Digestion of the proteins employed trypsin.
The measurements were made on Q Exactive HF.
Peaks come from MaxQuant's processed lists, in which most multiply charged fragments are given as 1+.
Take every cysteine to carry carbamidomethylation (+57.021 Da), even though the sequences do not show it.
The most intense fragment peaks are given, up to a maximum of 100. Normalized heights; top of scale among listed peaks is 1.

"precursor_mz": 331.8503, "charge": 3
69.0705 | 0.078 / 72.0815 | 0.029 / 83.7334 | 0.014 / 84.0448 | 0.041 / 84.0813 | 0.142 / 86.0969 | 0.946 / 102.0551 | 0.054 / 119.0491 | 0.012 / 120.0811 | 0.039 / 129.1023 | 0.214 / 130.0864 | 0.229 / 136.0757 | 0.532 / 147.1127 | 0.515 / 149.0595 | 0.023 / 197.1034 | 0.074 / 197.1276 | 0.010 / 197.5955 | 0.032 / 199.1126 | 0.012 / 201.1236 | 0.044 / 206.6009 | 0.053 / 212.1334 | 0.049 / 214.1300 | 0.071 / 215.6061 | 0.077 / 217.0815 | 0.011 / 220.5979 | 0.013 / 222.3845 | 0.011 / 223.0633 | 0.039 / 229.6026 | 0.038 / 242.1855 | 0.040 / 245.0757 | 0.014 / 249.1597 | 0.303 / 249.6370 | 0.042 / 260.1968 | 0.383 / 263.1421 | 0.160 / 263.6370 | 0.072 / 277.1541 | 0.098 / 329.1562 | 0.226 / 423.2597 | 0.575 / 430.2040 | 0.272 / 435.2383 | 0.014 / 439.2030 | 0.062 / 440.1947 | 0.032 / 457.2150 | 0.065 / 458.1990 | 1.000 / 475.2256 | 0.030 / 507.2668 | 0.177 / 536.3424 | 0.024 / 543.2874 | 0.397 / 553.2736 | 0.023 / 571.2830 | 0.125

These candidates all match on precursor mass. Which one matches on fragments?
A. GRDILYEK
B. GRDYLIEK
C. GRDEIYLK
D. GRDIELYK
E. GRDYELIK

Choose C, GRDEIYLK. For the b and y ions, the match counts are 3 for A, 3 for B, 10 for C, 6 for D and 4 for E.

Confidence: 99%
Fragment annotation:
147.11 y1
260.20 y2
423.26 y3
212.13 y3^2
536.34 y4
214.13 b2
329.16 b3
458.20 b4
229.60 b4^2
571.28 b5
129.10 y1-H2O
130.09 y1-NH3
242.19 y2-H2O
197.10 b2-NH3
220.60 b4-H2O^2
553.27 b5-H2O
430.20 a4
543.29 a5
217.08 internal DE-CO
245.08 internal DE
249.16 internal IY-CO
277.15 internal IY
84.04 imm. E-H2O
84.08 imm. K-NH3
86.10 imm. L/I
102.06 imm. E
136.08 imm. Y